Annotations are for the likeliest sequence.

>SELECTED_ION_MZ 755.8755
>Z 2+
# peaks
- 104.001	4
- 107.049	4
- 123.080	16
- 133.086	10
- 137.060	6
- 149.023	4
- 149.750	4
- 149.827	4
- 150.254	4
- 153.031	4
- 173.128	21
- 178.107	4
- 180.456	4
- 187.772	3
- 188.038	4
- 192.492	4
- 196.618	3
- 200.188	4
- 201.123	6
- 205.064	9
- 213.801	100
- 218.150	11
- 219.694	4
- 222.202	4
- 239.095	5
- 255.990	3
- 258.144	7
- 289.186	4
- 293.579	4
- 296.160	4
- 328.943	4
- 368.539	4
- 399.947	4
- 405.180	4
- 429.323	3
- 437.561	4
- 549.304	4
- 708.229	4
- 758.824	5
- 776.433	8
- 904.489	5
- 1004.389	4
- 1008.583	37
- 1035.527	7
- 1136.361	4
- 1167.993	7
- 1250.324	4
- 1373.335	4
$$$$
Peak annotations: {"173.128": "a2", "201.123": "b2", "218.150": "y2", "258.144": "b3", "289.186": "y3", "405.180": "b4", "549.304": "y5", "776.433": "y7", "904.489": "y8", "1035.527": "y9"}
ID: SIGM[Oxidation]AMQNLM[Oxidation]LAAK
Reliability: high, 99%
Calculated monoisotopic mass: 1509.7353 Da; Explained intensity: 20%; Bond coverage: 9 of 13; Protein: Protein DrgA (drgA, Q55233); Residues: 127-140; Protein's organism: Synechocystis sp.; Residues the ladder does not order: S1-I2, N8-L9, M10-L11, A13-K14

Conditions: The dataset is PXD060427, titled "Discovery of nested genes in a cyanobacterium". The origin of the sample is Synechocystis sp. PCC 6803. Digestion: trypsin. The measurements were made on Q Exactive HF. Multiply charged fragments may be listed at their singly charged m/z, since the data were charge-deconvoluted.